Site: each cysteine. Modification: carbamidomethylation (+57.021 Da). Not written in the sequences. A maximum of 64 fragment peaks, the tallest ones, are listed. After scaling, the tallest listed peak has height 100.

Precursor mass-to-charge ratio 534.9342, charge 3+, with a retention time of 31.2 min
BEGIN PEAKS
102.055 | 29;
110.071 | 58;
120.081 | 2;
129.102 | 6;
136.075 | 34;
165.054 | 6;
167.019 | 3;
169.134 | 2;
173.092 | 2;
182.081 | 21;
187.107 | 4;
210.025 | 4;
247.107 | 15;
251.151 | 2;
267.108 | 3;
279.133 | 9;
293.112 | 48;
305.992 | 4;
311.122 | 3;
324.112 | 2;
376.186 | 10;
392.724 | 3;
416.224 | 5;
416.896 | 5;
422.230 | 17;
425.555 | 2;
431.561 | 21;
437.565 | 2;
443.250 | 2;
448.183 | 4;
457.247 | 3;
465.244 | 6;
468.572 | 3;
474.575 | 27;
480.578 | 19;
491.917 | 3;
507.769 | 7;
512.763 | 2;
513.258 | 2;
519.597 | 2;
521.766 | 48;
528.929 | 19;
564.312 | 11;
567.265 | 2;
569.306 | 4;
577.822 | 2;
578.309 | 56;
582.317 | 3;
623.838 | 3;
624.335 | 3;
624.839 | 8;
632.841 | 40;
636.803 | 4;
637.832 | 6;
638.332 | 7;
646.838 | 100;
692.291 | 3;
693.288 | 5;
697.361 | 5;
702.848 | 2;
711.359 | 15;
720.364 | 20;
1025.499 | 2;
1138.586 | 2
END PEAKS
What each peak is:
102.055: a1
110.071: immonium H
136.075: immonium Y
173.092: a2
182.081: y1
251.151: int. IH
267.108: int. HE
293.112: y2-H2O
311.122: y2
392.724: b7++
448.183: y3
457.247: b8++
491.917: y12+++
512.763: b9-H2O++
513.258: b9-NH3++
521.766: b9++
528.929: precursor-H2O+++
567.265: y9++
569.306: b10-H2O++
578.309: b10++
636.803: y10-NH3++
637.832: b11-H2O++
638.332: b11-H2O++ isotope
646.838: b11++
702.848: b12-NH3++
711.359: b12++
1025.499: b9-NH3
1138.586: b10-NH3
Candidate: EAIRASREEIHEY
Reliability: 0.99
Modified residues: none
Molecular formula: C68H107N21O24
Mass error: +0.6 ppm
Intensity explained: 63%
Observed mass: 1601.781 Da
Termini: one end was not made by the enzyme

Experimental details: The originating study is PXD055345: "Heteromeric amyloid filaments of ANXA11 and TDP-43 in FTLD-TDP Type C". Organism(s): Homo sapiens. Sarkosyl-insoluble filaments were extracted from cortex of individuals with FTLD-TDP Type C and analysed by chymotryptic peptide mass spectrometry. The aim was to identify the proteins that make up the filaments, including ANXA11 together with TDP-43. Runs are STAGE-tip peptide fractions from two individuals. The sample: material: prefrontal cortex, sarkosyl-insoluble filament extract; clinical group: FTLD-TDP type C; extract: sarkosyl-insoluble, chymotrypsin digest; fraction: 1. The digesting enzyme was chymotrypsin. Peptides were fragmented with HCD and the spectra were recorded on Q Exactive Plus.